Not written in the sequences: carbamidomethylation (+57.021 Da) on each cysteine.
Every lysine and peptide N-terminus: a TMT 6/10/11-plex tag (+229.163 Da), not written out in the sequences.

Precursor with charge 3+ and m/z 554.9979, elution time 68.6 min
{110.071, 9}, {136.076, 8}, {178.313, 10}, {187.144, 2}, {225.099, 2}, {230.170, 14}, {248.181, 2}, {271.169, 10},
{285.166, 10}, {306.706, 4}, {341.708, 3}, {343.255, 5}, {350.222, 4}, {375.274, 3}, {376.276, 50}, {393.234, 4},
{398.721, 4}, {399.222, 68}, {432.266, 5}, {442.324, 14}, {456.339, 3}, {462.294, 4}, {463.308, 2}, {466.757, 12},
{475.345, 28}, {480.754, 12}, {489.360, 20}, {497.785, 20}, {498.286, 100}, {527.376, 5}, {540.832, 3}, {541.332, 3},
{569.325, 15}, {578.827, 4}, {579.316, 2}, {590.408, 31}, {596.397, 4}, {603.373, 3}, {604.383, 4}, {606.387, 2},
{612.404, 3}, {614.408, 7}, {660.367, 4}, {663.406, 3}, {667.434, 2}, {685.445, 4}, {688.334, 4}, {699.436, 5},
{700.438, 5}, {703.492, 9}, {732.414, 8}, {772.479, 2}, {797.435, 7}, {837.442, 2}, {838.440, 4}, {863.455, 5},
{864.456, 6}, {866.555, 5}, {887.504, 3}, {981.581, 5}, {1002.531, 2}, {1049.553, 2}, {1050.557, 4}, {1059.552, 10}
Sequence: TTHLDYLTLK (confident)
Modifications: only the fixed ones
Molecular formula: C71[13C]8H129N15[15N]2O21
Monoisotopic mass: 1661.9758 Da
Explained intensity: 44%
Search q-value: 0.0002
Measured neutral mass: 1661.972 Da
Annotated peaks:
{110.071, 9} <immonium H>, {136.076, 8} <immonium Y>, {178.313, 10} <?>, {187.144, 2} <?>, {225.099, 2} <?>, {230.170, 14} <whole tag>, {248.181, 2} <?>, {271.169, 10} <?>,
{285.166, 10} <b3²⁺>, {306.706, 4} <?>, {341.708, 3} <b4²⁺>, {343.255, 5} <?>, {350.222, 4} <?>, {375.274, 3} <?>, {376.276, 50} <y1>, {393.234, 4} <?>,
{398.721, 4} <?>, {399.222, 68} <b5²⁺>, {432.266, 5} <b2>, {442.324, 14} <?>, {456.339, 3} <?>, {462.294, 4} <?>, {463.308, 2} <?>, {466.757, 12} <?>,
{475.345, 28} <?>, {480.754, 12} <b6²⁺>, {489.360, 20} <y2>, {497.785, 20} <?>, {498.286, 100} <?>, {527.376, 5} <?>, {540.832, 3} <?>, {541.332, 3} <a3>,
{569.325, 15} <b3>, {578.827, 4} <?>, {579.316, 2} <?>, {590.408, 31} <y3>, {596.397, 4} <?>, {603.373, 3} <?>, {604.383, 4} <?>, {606.387, 2} <?>,
{612.404, 3} <?>, {614.408, 7} <?>, {660.367, 4} <?>, {663.406, 3} <?>, {667.434, 2} <?>, {685.445, 4} <?>, {688.334, 4} <?>, {699.436, 5} <?>,
{700.438, 5} <?>, {703.492, 9} <y4>, {732.414, 8} <?>, {772.479, 2} <?>, {797.435, 7} <b5>, {837.442, 2} <?>, {838.440, 4} <?>, {863.455, 5} <?>,
{864.456, 6} <?>, {866.555, 5} <y5>, {887.504, 3} <?>, {981.581, 5} <y6>, {1002.531, 2} <?>, {1049.553, 2} <?>, {1050.557, 4} <?>, {1059.552, 10} <?>
Likely also present: YPIEMVSHVK, charge 3, m/z 554.32; its peaks: 475.345 y2 | 603.373 b3 | 612.404 y3 | 699.436 y4 | 732.414 b4 | 863.455 b5 | 1049.553 b7

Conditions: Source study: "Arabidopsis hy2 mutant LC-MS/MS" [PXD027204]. The origin of the sample is Arabidopsis thaliana. Seedlings lysed in urea/SDS buffer, FASP digestion, TMT6 labelling, offline pre-fractionation on Ultimate 3000, nano-LC-MS/MS on Orbitrap Fusion Lumos with EASY-nLC; Proteome Discoverer 2.1 and Scaffold Q+. Conditions of this sample: strain: Col-4; material: seedlings; genotype: wild type; medium: half-strength Murashige and Skoog, 1% sucrose, agar; fraction: 5. The digesting enzyme was trypsin. The mass spectrometer used was Orbitrap Fusion Lumos, with HCD as the fragmentation method.